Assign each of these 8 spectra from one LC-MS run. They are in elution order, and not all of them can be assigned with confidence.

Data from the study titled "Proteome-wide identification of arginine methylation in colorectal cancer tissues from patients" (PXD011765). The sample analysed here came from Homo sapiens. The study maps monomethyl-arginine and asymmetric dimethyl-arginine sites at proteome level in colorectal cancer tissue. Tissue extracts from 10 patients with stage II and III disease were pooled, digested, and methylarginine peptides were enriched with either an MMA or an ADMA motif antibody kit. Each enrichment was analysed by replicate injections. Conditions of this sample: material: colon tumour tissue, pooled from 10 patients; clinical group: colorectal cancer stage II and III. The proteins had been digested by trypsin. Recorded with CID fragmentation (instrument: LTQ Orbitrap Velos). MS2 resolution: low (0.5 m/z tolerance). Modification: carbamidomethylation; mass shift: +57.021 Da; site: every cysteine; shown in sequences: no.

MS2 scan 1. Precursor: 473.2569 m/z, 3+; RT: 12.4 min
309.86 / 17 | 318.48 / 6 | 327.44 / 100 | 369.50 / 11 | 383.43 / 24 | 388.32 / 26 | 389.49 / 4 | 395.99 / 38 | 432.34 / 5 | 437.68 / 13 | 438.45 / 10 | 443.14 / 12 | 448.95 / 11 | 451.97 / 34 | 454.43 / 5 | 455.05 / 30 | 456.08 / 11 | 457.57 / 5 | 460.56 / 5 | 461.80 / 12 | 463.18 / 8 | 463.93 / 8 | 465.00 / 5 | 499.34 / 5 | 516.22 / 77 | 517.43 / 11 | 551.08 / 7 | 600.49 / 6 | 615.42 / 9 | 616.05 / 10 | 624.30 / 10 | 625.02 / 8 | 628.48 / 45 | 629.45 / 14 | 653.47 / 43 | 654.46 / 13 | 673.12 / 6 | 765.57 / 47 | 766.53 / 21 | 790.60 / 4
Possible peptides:
* R[Methyl]FGGPVHHQAQR[Methyl] (highly likely)
Organism: Homo sapiens | Measured neutral mass: 1416.749 Da
Peak identities: 327.44 [y5^2], 516.22 [b9^2 or y4], 765.57 [b7], 628.48 [b6], 653.47 [y5], 395.99 [y6^2], 451.97 [b8^2], 388.32 [y3], 383.43 [b7^2], 766.53 [b7 13C], 629.45 [b6 13C], 654.46 [y5 13C], 624.30 [y11^2], 615.42 [b11^2], 551.08 [y10^2], 432.34 [b4], 499.34 [y4-17], 790.60 [y6], 389.49 [y3 13C]

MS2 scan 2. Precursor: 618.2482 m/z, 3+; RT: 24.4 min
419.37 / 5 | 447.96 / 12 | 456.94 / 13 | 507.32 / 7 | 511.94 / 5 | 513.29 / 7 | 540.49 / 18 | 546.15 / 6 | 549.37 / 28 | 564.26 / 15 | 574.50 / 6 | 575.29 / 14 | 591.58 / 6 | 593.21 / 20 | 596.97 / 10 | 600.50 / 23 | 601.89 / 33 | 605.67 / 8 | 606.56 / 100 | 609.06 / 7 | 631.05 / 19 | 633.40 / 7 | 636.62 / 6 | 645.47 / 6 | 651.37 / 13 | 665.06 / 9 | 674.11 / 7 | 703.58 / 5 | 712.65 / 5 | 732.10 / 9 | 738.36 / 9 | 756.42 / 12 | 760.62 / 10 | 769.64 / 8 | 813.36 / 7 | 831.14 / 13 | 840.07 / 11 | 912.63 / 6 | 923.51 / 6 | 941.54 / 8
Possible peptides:
* GGGGSGGYYGQGGM[Oxidation]SGGGW[Dioxidation]R (less likely)
Measured neutral mass: 1851.723 Da
Peak identities: 601.89 [b14^2], 549.37 [y11^2], 593.21 [b8], 631.05 [y12^2], 540.49 [y11-18^2], 564.26 [y5], 575.29 [b8-18], 651.37 [y6], 831.14 [b19-18^2], 456.94 [y9^2], 756.42 [b9], 840.07 [b19^2], 732.10 [y14-18^2], 665.06 [b16-18^2], 738.36 [b9-18], 769.64 [y15^2], 941.54 [b11], 507.32 [y4], 813.36 [b10], 633.40 [y6-18], 674.11 [b16^2], 645.47 [b15^2], 923.51 [b11-18], 912.63 [y9], 712.65 [y13^2]

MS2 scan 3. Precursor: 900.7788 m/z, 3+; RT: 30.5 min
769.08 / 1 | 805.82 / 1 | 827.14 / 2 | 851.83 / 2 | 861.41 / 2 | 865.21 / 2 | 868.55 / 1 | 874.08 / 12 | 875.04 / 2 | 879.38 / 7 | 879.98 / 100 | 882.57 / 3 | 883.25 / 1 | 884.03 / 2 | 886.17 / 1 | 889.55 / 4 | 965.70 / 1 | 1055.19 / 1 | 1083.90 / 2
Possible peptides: no confident match
Measured neutral mass: 2699.315 Da

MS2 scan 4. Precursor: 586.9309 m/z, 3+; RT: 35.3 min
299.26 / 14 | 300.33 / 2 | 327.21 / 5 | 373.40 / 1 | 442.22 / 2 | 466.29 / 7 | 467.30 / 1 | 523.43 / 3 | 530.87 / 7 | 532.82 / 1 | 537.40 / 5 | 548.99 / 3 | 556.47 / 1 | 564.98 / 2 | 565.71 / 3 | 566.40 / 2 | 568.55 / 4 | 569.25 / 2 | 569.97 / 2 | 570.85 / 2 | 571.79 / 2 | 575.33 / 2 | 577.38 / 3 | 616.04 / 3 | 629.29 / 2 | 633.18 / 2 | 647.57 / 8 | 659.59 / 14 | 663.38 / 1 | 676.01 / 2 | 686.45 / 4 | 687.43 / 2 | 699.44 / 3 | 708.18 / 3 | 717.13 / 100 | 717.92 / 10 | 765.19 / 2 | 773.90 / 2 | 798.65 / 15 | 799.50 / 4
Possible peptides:
* YYDSR[Methyl]PGGYGYGYGR[Methyl] (highly likely)
Organism: Homo sapiens | Measured neutral mass: 1757.771 Da
Peak identities: 717.13 [y13^2], 798.65 [y14^2], 299.26 [a2], 659.59 [y12^2], 647.57 [b11^2], 466.29 [y4], 530.87 [y10^2], 327.21 [b2], 537.40 [b9^2], 686.45 [y6], 616.04 [y11^2], 699.44 [b5], 565.71 [b10^2], 442.22 [b3], 687.43 [y6 13C], 467.30 [y4 13C]

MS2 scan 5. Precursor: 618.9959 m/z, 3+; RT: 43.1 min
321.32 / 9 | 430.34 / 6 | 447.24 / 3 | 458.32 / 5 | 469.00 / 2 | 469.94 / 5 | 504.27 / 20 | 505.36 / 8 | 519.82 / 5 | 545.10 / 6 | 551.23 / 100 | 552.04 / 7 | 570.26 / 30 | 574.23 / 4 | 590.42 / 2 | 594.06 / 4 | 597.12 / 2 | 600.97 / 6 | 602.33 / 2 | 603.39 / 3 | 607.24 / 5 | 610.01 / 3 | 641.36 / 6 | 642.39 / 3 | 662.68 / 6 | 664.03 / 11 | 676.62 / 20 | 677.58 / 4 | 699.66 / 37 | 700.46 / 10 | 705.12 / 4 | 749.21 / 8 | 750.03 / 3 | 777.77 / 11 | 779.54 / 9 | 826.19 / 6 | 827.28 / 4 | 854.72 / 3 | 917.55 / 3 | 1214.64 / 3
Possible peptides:
* FGPGVAFR[Methyl]APSIHGGSGGR[Methyl] (highly likely)
Organism: Homo sapiens | Measured neutral mass: 1853.966 Da
Peak identities: 551.23 [b11^2 or y17^3], 699.66 [y14^2], 570.26 [y18^3], 504.27 [y6], 676.62 [b13^2], 664.03 [y13^2], 777.77 [y16^2], 321.32 [y7^2], 749.21 [y15^2], 826.19 [y17^2], 641.36 [y7], 469.94 [y10^2], 458.32 [b5], 705.12 [b14^2], 854.72 [y18^2], 447.24 [y5], 642.39 [y7 13C], 917.55 [b9], 1214.64 [b12], 590.42 [y12^2]

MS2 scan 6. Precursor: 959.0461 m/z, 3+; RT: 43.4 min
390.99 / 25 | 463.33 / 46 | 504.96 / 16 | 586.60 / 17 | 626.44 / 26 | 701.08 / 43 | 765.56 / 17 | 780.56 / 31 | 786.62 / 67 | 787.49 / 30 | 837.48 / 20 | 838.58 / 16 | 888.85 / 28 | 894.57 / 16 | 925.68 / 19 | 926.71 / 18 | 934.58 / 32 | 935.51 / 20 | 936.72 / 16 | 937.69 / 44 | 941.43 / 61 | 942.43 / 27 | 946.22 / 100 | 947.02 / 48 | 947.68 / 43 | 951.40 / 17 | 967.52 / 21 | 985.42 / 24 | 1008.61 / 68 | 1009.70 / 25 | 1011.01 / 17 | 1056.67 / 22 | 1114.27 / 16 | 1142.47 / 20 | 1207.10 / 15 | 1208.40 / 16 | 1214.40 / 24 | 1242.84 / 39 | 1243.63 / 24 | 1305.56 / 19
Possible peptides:
* GGGGYGGSGDGYNGFGN[Deamidated]DGGYGGGGPGYSGGSR (about even)
* GGGGYGGSGDGYN[Deamidated]GFGNDGGYGGGGPGYSGGSR (about even)
Organism: Homo sapiens | Measured neutral mass: 2874.116 Da
Peak identities (first sequence): 946.22 [y21^2], 1008.61 [y12], 463.33 [y5], 701.08 [y16^2], 1242.84 [y28^2], 934.58 [b21^2], 780.56 [y8], 888.85 [y20^2], 626.44 [y6], 1009.70 [y12 13C], 390.99 [y8^2], 985.42 [b12], 1214.40 [y27^2], 967.52 [b12-18], 837.48 [y9], 925.68 [b21-18^2], 586.60 [y13^2], 1011.01 [b24-18^2], 951.40 [y11], 894.57 [y10], 504.96 [y12^2], 1207.10 [b28^2]

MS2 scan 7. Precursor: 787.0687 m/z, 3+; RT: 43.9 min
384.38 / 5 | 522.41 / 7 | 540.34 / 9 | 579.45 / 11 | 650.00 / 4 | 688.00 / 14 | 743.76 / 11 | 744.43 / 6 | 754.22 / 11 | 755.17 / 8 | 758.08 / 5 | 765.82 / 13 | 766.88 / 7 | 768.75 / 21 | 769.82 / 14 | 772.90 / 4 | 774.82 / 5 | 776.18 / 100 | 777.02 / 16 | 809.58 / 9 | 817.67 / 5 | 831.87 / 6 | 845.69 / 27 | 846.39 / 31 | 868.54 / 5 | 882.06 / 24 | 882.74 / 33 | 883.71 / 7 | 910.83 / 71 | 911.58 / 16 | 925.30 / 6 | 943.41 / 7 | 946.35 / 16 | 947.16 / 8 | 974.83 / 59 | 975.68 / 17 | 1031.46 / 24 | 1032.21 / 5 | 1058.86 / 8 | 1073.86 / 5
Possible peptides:
* AGGLLGAGPDPR[Methyl]GGGPM[Oxidation]GPGSGPNLR[Methyl] (less likely)
Measured neutral mass: 2358.184 Da
Peak identities: 776.18 [y16^2], 910.83 [y19^2], 974.83 [y21^2], 1031.46 [y22^2], 882.06 [y18^2], 946.35 [y20^2], 688.00 [y22^3], 765.82 [b18-18^2], 579.45 [b8-18], 540.34 [b7], 809.58 [b10], 522.41 [b7-18], 868.54 [y9], 774.82 [b18^2]

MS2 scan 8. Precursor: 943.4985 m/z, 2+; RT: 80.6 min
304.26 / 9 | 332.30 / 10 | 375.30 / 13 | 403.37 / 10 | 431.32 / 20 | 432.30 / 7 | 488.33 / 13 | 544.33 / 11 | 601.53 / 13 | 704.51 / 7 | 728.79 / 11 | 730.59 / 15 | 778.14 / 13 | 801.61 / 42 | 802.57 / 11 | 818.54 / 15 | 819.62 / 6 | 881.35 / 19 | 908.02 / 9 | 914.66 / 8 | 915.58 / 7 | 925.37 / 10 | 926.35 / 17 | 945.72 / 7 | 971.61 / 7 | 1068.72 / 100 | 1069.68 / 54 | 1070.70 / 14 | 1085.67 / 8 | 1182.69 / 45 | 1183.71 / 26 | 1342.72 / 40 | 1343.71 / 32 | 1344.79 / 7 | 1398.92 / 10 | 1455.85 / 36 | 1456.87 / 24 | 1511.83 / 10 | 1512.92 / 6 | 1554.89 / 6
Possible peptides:
* W[Dioxidation]LVLCNPGLAEIIAER (highly likely)
Organism: Oryctolagus cuniculus | Measured neutral mass: 1884.982 Da
Peak identities: 1068.72 [y10], 1069.68 [y10 13C], 1182.69 [y11], 801.61 [y7], 1342.72 [y12], 1455.85 [y13], 1343.71 [y12 13C], 1183.71 [y11 13C], 1456.87 [y13 13C], 431.32 [b3], 818.54 [b6], 730.59 [y6], 375.30 [y3], 778.14 [y14^2], 601.53 [y5], 488.33 [y4], 802.57 [y7 13C], 728.79 [y13^2], 544.33 [b4], 403.37 [a3], 332.30 [b2], 1398.92 [b12], 1511.83 [b13], 304.26 [y2 or a2], 914.66 [y8], 1085.67 [b9], 915.58 [b7], 971.61 [y9], 704.51 [b5], 432.30 [b3 13C], 1512.92 [b13 13C], 819.62 [b6 13C]